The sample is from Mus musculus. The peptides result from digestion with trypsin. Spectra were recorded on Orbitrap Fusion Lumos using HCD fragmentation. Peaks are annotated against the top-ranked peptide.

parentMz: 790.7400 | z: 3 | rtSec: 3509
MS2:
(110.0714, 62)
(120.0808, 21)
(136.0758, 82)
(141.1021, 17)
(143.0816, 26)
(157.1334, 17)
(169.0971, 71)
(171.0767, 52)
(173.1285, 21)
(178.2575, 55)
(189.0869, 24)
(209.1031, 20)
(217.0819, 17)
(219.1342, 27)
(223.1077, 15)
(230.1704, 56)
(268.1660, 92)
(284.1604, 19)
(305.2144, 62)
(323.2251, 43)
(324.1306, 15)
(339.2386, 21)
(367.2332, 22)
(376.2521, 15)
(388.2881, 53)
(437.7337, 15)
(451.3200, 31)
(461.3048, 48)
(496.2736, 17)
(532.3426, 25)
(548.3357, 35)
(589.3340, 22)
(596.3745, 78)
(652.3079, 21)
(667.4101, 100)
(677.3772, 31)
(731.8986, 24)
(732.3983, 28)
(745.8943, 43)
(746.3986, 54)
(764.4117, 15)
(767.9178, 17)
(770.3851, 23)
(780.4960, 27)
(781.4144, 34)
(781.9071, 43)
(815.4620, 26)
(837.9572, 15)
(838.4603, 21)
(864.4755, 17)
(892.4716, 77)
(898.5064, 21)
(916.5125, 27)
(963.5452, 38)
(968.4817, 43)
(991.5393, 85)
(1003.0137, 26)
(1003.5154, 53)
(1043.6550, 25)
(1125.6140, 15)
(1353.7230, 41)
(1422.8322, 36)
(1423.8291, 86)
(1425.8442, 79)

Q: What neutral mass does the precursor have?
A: With 1.00728 as the proton mass, (m/z − 1.00728) × 3 = 2369.198 Da.

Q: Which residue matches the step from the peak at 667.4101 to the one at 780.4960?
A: Difference 113.0859, in line with leucine or isoleucine (L/I) (residue mass 113.0841).

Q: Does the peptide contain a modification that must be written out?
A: Yes, as follows: a TMTpro tag on K2 and oxidation on M15.

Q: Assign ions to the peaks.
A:
110.0714	H immonium
136.0758	Y immonium
219.1342	y2
305.2144	cleaved tag
324.1306	int DHA
596.3745	b2
667.4101	b3
745.8943	b10^2+
746.3986	b10^2+ isotope
780.4960	b4
781.4144	b11^2+
837.9572	b12^2+
838.4603	b12^2+ isotope
1125.6140	b7
1353.7230	b9

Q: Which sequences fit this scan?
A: YK[TMTpro]AISEELDHALNDM[Oxidation]TSI
Conf.: 90%

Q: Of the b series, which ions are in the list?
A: b2, b3, b4, b7, b9, b10, b11 and b12.

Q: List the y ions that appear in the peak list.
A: y2.